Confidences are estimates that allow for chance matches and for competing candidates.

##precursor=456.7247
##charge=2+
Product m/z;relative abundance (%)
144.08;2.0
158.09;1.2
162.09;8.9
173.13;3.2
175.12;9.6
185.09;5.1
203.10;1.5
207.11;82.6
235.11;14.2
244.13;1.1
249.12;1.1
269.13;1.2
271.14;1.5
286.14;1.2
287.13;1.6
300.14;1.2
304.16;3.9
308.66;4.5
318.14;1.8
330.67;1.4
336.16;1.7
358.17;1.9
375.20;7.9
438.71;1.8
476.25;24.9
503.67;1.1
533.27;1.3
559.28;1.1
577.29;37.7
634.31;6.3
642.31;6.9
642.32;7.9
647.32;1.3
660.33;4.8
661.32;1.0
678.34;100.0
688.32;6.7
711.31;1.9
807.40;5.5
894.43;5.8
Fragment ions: y1 = 175.12, y2 = 304.16, y3 = 375.20, y4 = 476.25, y5 = 577.29, y6 = 678.34, b2 = 235.11, b3 = 336.16, y1-NH3 = 158.09, y2-NH3 = 287.13, y3-NH3 = 358.17, y5-H2O = 559.28, y6-H2O = 660.33, y6-H2O²⁺ = 330.67, y7-H2O = 807.40, b3-H2O = 318.14, a2 = 207.11, int(TT-H2O) = 185.09, int(TT) = 203.10, int(FT) = 249.12
Top candidate: SFTTTAER - 99%
Formula: C38H61N11O15; Precursor error: -0.0 ppm; Bonds covered: 6 of 7; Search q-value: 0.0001; Observed mass: 911.435 Da

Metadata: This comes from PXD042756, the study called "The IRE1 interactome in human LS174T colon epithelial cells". The analysed material came from Homo sapiens. The proteins underwent trypsin digestion. Source instrument: Q Exactive. Fragment m/z values are singly charged equivalents where a charge could be assigned, and as recorded otherwise.